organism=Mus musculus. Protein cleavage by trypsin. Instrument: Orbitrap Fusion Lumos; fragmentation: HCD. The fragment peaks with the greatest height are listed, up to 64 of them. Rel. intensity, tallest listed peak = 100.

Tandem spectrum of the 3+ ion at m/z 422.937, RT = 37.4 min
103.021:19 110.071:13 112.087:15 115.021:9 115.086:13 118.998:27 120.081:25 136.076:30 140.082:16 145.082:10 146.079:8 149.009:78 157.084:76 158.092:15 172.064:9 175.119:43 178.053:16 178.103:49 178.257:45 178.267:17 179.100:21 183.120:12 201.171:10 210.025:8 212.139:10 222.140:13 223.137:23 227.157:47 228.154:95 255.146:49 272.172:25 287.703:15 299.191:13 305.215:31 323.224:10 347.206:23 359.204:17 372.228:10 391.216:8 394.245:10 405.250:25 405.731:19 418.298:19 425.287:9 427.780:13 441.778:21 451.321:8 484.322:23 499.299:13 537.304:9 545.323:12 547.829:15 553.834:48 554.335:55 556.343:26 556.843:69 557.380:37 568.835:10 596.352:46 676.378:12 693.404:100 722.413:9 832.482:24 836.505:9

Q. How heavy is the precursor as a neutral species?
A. Mass (neutral) 1265.789 Da, computed as (m/z − 1.00728) × 3.

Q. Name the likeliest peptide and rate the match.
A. (+304.21)-LRPPNIPR
Estimated confidence: 99%

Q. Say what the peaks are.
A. 112.087 immonium R-NH3, 158.092 y1-NH3, 175.119 y1, 255.146 y2-NH3, 272.172 y2, 287.703 b2^2+, 305.215 whole tag, 347.206 y6^2+, 418.298 b1, 441.778 b5^2+, 499.299 y4, 596.352 y5, 676.378 y6-NH3, 693.404 y6, 832.482 y7-NH3

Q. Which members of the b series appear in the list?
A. b1, b2 and b5.

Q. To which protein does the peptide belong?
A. Actin-binding LIM protein 1 (Ablim1, Q8K4G5), residues 346 to 353.

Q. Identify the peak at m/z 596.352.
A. Peak at m/z 596.352, assigned y5: the last 5 residues (PNIPR), charge 1+.

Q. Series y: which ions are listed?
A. y1, y2, y4, y5 and y6.